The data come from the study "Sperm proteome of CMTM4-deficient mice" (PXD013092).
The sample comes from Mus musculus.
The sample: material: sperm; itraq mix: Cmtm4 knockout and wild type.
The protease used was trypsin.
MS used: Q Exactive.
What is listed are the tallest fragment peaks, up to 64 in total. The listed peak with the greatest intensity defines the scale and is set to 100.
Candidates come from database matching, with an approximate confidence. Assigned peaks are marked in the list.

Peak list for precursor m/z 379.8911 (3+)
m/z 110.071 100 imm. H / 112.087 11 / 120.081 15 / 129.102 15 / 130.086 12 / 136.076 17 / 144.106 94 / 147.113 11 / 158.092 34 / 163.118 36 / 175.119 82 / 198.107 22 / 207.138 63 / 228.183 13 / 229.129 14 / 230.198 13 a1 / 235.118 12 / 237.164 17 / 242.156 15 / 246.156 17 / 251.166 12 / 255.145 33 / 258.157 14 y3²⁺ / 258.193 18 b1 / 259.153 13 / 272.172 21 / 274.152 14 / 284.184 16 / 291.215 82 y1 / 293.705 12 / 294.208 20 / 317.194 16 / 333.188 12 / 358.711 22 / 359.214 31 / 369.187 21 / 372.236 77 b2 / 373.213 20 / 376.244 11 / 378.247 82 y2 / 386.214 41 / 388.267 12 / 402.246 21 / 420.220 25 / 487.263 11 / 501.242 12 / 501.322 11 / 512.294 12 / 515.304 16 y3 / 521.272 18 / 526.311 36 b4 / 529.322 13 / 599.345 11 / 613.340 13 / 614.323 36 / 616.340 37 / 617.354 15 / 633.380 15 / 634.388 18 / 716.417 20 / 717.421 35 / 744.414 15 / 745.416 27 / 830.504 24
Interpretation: [iTRAQ4plex]-LNPGPHSK[iTRAQ4plex]
Assignment confidence: 99%
Mods: an iTRAQ 4-plex tag on the N-terminus and an iTRAQ 4-plex tag on K8
Elemental formula: C45[13C]6H84N14[15N]2O13
Calculated mass: 1136.6546 Da
Mass error: -2.7 ppm
Explained intensity: 26%
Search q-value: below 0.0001
Species: Mus musculus
Measured neutral mass: 1136.651 Da